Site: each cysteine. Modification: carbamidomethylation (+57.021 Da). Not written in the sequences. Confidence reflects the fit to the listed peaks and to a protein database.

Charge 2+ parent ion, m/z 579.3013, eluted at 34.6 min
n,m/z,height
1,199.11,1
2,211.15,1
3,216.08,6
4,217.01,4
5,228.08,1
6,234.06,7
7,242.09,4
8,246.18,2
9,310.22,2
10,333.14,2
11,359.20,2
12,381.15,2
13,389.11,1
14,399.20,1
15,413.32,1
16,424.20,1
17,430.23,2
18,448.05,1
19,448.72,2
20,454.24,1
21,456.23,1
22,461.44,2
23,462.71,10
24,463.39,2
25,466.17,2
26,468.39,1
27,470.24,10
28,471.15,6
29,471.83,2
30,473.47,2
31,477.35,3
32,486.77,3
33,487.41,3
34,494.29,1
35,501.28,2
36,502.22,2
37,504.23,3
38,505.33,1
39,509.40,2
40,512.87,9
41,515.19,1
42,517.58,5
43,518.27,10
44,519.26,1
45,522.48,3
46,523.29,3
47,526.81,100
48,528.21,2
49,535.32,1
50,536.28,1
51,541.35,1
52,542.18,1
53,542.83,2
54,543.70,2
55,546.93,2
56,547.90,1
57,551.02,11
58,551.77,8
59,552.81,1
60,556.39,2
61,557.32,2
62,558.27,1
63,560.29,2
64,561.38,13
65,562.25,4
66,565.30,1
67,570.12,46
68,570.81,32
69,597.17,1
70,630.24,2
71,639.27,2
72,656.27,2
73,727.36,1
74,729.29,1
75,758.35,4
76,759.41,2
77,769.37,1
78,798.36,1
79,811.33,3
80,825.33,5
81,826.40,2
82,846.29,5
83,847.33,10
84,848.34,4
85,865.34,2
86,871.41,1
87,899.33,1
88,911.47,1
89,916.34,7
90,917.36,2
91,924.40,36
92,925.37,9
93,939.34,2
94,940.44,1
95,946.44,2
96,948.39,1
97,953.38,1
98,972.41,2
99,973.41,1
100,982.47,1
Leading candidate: LQFLHDAVQS
Certainty: near certain, 99%
Modifications: none
Calculated mass: 1156.5877 Da
Precursor error: +0.3 ppm
Intensity explained: 49%
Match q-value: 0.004
Precursor neutral mass: 1156.588 Da
Residues the ladder does not order: L1-Q2, F3-L4, D6-A7
Annotated peaks: b9++ 526.81; p-H2O++ 570.12; b8 924.40; b8++ 462.71; b8 iso1 925.37; y2 234.06; y8 916.34; y2-H2O 216.08; b7 825.33; b2 242.09; b5 639.27; y6 656.27; b7 iso1 826.40; y5-H2O 501.28; y8 iso1 917.36

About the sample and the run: Recorded for this sample: run type: standard; material: synthetic tryptic peptide pool. The measurements used Orbitrap Fusion ETD as the mass spectrometer and CID for fragmentation. Fragment tolerance: 0.5 m/z. The peptides are synthetic standards.